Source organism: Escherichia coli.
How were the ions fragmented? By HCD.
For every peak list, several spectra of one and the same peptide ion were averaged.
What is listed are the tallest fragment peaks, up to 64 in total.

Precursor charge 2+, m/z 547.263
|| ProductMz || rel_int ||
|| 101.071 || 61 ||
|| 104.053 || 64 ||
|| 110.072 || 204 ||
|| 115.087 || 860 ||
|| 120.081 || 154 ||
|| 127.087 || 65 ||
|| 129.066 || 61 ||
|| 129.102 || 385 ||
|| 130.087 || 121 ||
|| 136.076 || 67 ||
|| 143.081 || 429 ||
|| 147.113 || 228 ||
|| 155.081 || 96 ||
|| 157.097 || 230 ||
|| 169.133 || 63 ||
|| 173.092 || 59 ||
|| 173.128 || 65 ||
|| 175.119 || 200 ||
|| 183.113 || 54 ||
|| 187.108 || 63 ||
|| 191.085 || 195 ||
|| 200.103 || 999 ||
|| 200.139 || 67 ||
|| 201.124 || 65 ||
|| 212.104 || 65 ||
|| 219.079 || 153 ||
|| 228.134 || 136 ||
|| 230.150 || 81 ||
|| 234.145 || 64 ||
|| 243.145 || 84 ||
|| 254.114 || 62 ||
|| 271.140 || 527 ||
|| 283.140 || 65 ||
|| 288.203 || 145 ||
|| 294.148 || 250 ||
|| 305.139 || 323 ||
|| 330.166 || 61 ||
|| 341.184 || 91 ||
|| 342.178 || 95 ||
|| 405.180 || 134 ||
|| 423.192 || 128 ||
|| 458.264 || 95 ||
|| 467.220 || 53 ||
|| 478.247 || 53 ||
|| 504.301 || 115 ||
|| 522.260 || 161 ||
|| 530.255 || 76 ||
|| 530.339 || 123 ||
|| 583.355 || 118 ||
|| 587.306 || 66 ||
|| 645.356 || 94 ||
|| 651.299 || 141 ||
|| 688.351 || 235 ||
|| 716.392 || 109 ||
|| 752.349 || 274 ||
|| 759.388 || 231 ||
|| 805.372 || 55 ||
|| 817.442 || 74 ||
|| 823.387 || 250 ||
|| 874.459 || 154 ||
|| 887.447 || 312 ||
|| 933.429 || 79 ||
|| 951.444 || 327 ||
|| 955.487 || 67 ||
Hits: {"[+43.0058]-VGAATEVEM[+15.9949]K": "99%"}
Modifications: carbamylation on the N-terminus and oxidation on M9
Chemical formula: C44H76N12O18S
Theoretical neutral mass: 1092.5121 Da
Explained intensity: 66%
Bond coverage: 9 of 9
Protein: Chaperonin GroEL (groEL, P0A6F5)
Residues: 381-390
Fragment annotation:
- 147.113: y1
- 294.148: y2
- 423.192: y3
- 522.260: y4
- 651.299: y5
- 752.349: y6
- 823.387: y7
- 951.444: y9
- 143.081: b1
- 200.103: b2
- 271.140: b3
- 342.178: b4
- 129.102: y1-H2O
- 130.087: y1-NH3
- 230.150: y2-CH4SO
- 405.180: y3-H2O
- 458.264: y4-CH4SO
- 587.306: y5-CH4SO
- 688.351: y6-CH4SO
- 759.388: y7-CH4SO
- 805.372: y7-H2O
- 887.447: y9-CH4SO
- 933.429: y9-H2O
- 467.220: y9-H2O 2+
- 115.087: a1
- 243.145: a3
- 101.071: GA-CO internal
- 129.066: GA internal
- 155.081: AT-H2O internal
- 173.092: AT internal
- 330.166: TEV internal
- 104.053: M immonium